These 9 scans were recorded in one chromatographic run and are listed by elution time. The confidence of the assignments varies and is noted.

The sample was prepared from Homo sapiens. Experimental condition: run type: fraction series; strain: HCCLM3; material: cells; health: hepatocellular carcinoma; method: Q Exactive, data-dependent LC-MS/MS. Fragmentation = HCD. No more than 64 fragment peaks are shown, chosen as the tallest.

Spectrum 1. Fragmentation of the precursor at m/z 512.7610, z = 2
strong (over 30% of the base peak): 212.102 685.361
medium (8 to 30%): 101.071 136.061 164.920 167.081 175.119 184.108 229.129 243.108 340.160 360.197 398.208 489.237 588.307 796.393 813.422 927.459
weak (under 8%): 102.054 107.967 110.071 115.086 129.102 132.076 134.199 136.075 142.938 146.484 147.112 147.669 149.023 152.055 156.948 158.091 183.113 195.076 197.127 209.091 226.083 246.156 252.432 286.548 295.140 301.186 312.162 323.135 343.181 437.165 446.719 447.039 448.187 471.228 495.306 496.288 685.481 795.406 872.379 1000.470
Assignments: 175.119 is y1 +R; 246.156 is y2 +A; 360.197 is y3 +N; 489.237 is y4 +E; 588.307 is y5 +V; 685.361 is y6 +P; 343.181 is y6(2+); 813.422 is y7 +Q; 927.459 is y8 +N; 212.102 is b2 +PN; 340.160 is b3 +Q; 158.091 is y1-17; 229.129 is y2-17; 471.228 is y4-18; 795.406 is y7-18; 796.393 is y7-17; 398.208 is y7-18(2+); 195.076 is b2-17; 323.135 is b3-17; 184.108 is a2; 312.162 is a3; 197.127 is internal PV; 243.108 is internal NQ; 101.071 is imm. Q; 102.054 is imm. E
Candidate peptides:
1) PNQPVENAR, probability 99%

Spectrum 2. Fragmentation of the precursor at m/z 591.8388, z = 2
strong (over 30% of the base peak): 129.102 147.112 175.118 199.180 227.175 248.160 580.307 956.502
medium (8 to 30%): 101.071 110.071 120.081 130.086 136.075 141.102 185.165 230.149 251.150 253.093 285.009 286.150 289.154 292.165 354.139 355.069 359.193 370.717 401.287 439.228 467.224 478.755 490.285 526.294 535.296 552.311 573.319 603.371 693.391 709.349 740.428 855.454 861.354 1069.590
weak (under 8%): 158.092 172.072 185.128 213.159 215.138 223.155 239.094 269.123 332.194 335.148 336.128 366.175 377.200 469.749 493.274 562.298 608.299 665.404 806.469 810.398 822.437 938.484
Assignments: 147.112 is y1 +K; 248.160 is y2 +T; 377.200 is y3 +E; 490.285 is y4 +L; 603.371 is y5 +I; 740.428 is y6 +H; 370.717 is y6(2+); 855.454 is y7 +D; 956.502 is y8 +T; 478.755 is y8(2+); 1069.590 is y9 +L; 535.296 is y9(2+); 227.175 is b2 +IL; 580.307 is b5 +TDH; 693.391 is b6 +I; 806.469 is b7 +L; 129.102 is y1-18; 130.086 is y1-17; 230.149 is y2-18; 359.193 is y3-18; 938.484 is y8-18; 469.749 is y8-18(2+); 526.294 is y9-18(2+); 562.298 is b5-18; 199.180 is a2; 552.311 is a5; 215.138 is internal LT; 223.155 is internal HI-28; 251.150 is internal HI; 253.093 is internal DH; 336.128 is internal TDH-18; 354.139 is internal TDH; 366.175 is internal DHI; 467.224 is internal LTDH; 493.274 is internal HILE; 110.071 is imm. H
Candidate peptides:
1) ILTDHILETK, probability 99%

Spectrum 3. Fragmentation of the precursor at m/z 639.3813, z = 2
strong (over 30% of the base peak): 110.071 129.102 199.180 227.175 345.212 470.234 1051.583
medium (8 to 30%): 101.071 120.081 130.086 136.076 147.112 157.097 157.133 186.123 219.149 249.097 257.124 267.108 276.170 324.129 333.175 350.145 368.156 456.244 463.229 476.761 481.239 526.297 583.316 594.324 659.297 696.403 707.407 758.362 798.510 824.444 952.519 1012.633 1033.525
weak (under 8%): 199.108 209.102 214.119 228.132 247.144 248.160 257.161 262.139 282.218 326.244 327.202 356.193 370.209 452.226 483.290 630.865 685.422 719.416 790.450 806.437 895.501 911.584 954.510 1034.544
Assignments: 147.112 is y1 +K; 262.139 is y2 +D; 333.175 is y3 +A; 470.234 is y4 +H; 583.316 is y5 +I; 696.403 is y6 +L; 895.501 is y8 +AQ; 952.519 is y9 +G; 476.761 is y9(2+); 1051.583 is y10 +V; 526.297 is y10(2+); 227.175 is b2 +LI; 326.244 is b3 +V; 129.102 is y1-18; 130.086 is y1-17; 452.226 is y4-18; 199.180 is a2; 630.865 is precursor-17(2+); 157.097 is internal VG; 209.102 is internal HA; 228.132 is internal VGA; 257.124 is internal GAQ; 324.129 is internal HAD; 356.193 is internal VGAQ; 370.209 is internal GAQL; 101.071 is imm. Q; 110.071 is imm. H
Candidate peptides:
1) LIVGAQLIHADK, probability 99%

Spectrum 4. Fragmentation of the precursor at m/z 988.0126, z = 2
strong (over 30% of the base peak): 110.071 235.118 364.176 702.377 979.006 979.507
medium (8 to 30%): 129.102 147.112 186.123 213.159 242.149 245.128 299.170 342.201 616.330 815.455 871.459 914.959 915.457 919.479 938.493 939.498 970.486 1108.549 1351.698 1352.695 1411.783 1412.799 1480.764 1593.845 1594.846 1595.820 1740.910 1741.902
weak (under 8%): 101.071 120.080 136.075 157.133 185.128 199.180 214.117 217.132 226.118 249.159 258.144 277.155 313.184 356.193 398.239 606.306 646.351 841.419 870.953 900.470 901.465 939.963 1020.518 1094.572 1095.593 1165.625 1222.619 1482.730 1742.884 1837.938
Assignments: 147.112 is y1 +K; 616.330 is y6; 938.493 is y9 +PPQ; 1165.625 is y11 +AR; 1351.698 is y12 +W; 1480.764 is y13 +E; 1593.845 is y14 +I; 1740.910 is y15 +F; 870.953 is y15(2+); 1837.938 is y16 +P; 919.479 is y16(2+); 235.118 is b2 +HP; 914.959 is b16(2+); 129.102 is y1-18; 258.144 is y2-18; 364.176 is b3-18; 606.306 is b5-18; 841.419 is b15-18(2+); 979.006 is precursor-18(2+); 979.507 is precursor-17(2+); 217.132 is internal PF-28; 226.118 is internal PQ; 245.128 is internal PF; 101.071 is imm. Q; 110.071 is imm. H; 120.080 is imm. F; 915.457 is b16(2+) M+1; 939.498 is y9 M+1; 1352.695 is y12 M+1; 1594.846 is y14 M+1; 1741.902 is y15 M+1
Candidate peptides:
1) HPFIEWARPPQPSGVEK, probability 99%

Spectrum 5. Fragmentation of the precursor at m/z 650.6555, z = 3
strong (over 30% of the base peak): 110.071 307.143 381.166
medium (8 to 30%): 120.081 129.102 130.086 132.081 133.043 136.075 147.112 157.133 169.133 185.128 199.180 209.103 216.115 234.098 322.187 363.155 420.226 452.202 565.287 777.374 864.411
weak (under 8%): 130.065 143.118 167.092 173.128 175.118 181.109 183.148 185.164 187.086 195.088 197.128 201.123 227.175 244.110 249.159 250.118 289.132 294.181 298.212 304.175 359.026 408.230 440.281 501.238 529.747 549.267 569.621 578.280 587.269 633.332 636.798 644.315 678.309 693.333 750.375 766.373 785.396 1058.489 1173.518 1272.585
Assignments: 147.112 is y1 +K; 307.143 is y2 +C[Carbamidomethyl]; 420.226 is y3 +L; 549.267 is y4 +E; 678.309 is y5 +E; 777.374 is y6 +V; 864.411 is y7 +S; 501.238 is y8(2+) +H; 1058.489 is y9 +G; 529.747 is y9(2+); 1173.518 is y10 +D; 1272.585 is y11 +V; 636.798 is y11(2+); 693.333 is y12(2+) +I; 785.396 is y14(2+) +AI; 569.621 is y15(3+) +H; 244.110 is b2 +GW; 381.166 is b3 +H; 452.202 is b4 +A; 565.287 is b5 +I; 129.102 is y1-18; 130.086 is y1-17; 289.132 is y2-18; 363.155 is b3-18; 578.280 is b11-18(2+); 216.115 is a2; 157.133 is internal AI-28; 167.092 is internal GH-28; 181.109 is internal HA-28; 185.128 is internal AI; 195.088 is internal GH; 199.180 is internal II-28; 209.103 is internal HA; 227.175 is internal II; 298.212 is internal AII; 322.187 is internal HAI; 110.071 is imm. H; 133.043 is imm. C(cam)
Candidate peptides:
1) GWHAIIVDGHSVEELC[Carbamidomethyl]K, probability 99%

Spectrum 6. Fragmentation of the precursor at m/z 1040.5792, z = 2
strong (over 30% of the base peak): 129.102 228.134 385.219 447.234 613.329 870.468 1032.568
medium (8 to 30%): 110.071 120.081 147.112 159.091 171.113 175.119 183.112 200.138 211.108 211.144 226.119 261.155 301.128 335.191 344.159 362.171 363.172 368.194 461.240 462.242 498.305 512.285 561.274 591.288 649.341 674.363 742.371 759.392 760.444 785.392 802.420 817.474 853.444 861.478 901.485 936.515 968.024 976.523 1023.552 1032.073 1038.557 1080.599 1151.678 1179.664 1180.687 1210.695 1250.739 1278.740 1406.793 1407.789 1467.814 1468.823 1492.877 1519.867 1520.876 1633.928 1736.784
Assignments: 147.112 is y1 +K; 261.155 is y2 +N; 447.234 is y3 +W; 561.274 is y4 +N; 674.363 is y5 +L; 802.420 is y6 +Q; 901.485 is y7 +V; 1210.695 is y10 +PLV; 1467.814 is y12 +EK; 385.219 is b3 +RLD; 498.305 is b4 +I; 613.329 is b5 +D; 742.371 is b6 +E; 870.468 is b7 +K; 1080.599 is b9 +PL; 1179.664 is b10 +V; 1278.740 is b11 +V; 1406.793 is b12 +Q; 1519.867 is b13 +L; 760.444 is b13(2+); 1633.928 is b14 +N; 817.474 is b14(2+); 129.102 is y1-18; 785.392 is y6-17; 368.194 is b3-17; 853.444 is b7-17; 1151.678 is a10; 1250.739 is a11; 1032.073 is precursor-17(2+); 200.138 is internal VQ-28; 211.144 is internal PL; 228.134 is internal VQ; 301.128 is internal NW; 159.091 is imm. W; 1032.568 is precursor-17(2+) M+1; 1407.789 is b12 M+1; 1468.823 is y12 M+1; 1520.876 is b13 M+1
Candidate peptides:
1) RLDIDEKPLVVQLNWNK, probability 99%

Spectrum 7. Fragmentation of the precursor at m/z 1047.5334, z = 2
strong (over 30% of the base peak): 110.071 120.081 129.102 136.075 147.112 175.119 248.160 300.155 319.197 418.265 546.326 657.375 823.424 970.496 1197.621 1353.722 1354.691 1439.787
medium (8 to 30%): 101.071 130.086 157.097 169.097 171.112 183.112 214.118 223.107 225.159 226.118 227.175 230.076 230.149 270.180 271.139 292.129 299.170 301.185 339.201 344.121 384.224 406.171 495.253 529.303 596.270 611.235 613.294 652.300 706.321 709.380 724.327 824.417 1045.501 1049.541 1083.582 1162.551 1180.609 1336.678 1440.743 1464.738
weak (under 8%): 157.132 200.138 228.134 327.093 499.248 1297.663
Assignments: 147.112 is y1 +K; 248.160 is y2 +T; 319.197 is y3 +A; 418.265 is y4 +V; 546.326 is y5 +Q; 709.380 is y6 +Y; 823.424 is y7 +N; 970.496 is y8 +F; 1083.582 is y9 +I; 1197.621 is y10 +N; 1353.722 is y12 +GV; 171.112 is b2 +LG; 270.180 is b3 +V; 384.224 is b4 +N; 499.248 is b5 +N[Deamidated]; 613.294 is b6 +N; 129.102 is y1-18; 130.086 is y1-17; 230.149 is y2-18; 301.185 is y3-18; 529.303 is y5-17; 1180.609 is y10-17; 1336.678 is y12-17; 1464.738 is y13-17; 596.270 is b6-17; 724.327 is b7-17; 157.097 is internal GV; 200.138 is internal NI-28; 214.118 is internal VN; 228.134 is internal NI; 230.076 is internal NN[Deamidated]; 271.139 is internal GVN; 292.129 is internal YQ; 299.170 is internal QVA; 344.121 is internal NN[Deamidated]N; 406.171 is internal NYQ; 101.071 is imm. Q; 120.081 is imm. F; 136.075 is imm. Y
Candidate peptides:
1) LGVNN[Deamidated]NQGVNIFNYQVATK, probability 80%
2) LGVNNN[Deamidated]QGVNIFNYQVATK, probability 10%
3) LGVN[Deamidated]NNQGVNIFNYQVATK, probability 5%
Localization is not certain.

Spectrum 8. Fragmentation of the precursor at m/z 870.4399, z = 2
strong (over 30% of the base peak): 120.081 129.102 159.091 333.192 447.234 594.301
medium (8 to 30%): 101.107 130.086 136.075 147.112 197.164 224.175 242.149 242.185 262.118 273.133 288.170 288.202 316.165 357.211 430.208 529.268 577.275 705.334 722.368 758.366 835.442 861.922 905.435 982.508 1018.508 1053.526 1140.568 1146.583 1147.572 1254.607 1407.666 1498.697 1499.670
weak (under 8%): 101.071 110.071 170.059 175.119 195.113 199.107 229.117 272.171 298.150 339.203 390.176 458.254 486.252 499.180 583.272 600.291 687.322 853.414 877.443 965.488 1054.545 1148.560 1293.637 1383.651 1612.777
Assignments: 147.112 is y1 +K; 333.192 is y2 +W; 447.234 is y3 +N; 594.301 is y4 +F; 722.368 is y5 +Q; 835.442 is y6 +L; 982.508 is y7 +F; 1053.526 is y8 +A; 1140.568 is y9 +S; 1254.607 is y10 +N; 1383.651 is y11 +E; 1498.697 is y12 +D; 242.185 is b2 +KL; 357.211 is b3 +D; 486.252 is b4 +E; 600.291 is b5 +N; 687.322 is b6 +S; 758.366 is b7 +A; 905.435 is b8 +F; 1018.508 is b9 +L; 1146.583 is b10 +Q; 1293.637 is b11 +F; 1407.666 is b12 +N; 129.102 is y1-18; 130.086 is y1-17; 316.165 is y2-17; 430.208 is y3-17; 577.275 is y4-17; 705.334 is y5-17; 965.488 is y7-17; 224.175 is b2-18; 339.203 is b3-18; 583.272 is b5-17; 101.107 is a1; 861.922 is precursor-17(2+); 229.117 is internal LD; 242.149 is internal LQ; 262.118 is internal FN; 390.176 is internal QFN; 101.071 is imm. Q; 120.081 is imm. F; 159.091 is imm. W
Candidate peptides:
1) KLDENSAFLQFNWK, probability 99%

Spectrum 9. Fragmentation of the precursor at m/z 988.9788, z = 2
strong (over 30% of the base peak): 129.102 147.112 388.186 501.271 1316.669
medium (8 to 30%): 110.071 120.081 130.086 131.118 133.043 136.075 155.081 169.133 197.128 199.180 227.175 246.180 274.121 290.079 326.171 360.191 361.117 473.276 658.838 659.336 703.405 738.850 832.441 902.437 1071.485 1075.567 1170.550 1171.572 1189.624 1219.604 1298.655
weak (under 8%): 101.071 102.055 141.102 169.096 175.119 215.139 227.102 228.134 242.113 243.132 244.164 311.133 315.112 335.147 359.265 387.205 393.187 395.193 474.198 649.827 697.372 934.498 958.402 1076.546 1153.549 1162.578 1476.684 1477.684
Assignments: 147.112 is y1 +K; 246.180 is y2 +V; 359.265 is y3 +L; 703.405 is y6 +NTE; 832.441 is y7 +E; 1075.567 is y10 +SGV; 1162.578 is y11 +S; 1219.604 is y12 +G; 1316.669 is y13 +P; 658.838 is y13(2+); 1476.684 is y14 +C[Carbamidomethyl]; 738.850 is y14(2+); 388.186 is b3 +[Gln->pyro-Glu]-QYL; 501.271 is b4 +L; 129.102 is y1-18; 130.086 is y1-17; 1298.655 is y13-18; 649.827 is y13-18(2+); 360.191 is a3; 473.276 is a4; 155.081 is internal PG; 199.180 is internal LL-28; 215.139 is internal EL-28; 227.175 is internal LL; 242.113 is internal PGS; 243.132 is internal EL; 274.121 is internal LC[Carbamidomethyl]; 315.112 is internal C[Carbamidomethyl]PG; 387.205 is internal LLC[Carbamidomethyl]; 101.071 is imm. Q; 102.055 is imm. E; 133.043 is imm. C(cam); 136.075 is imm. Y; 659.336 is y13(2+) M+1; 1477.684 is y14 M+1
Candidate peptides:
1) [Gln->pyro-Glu]-QYLLC[Carbamidomethyl]PGSSGVENTELVK, probability 99%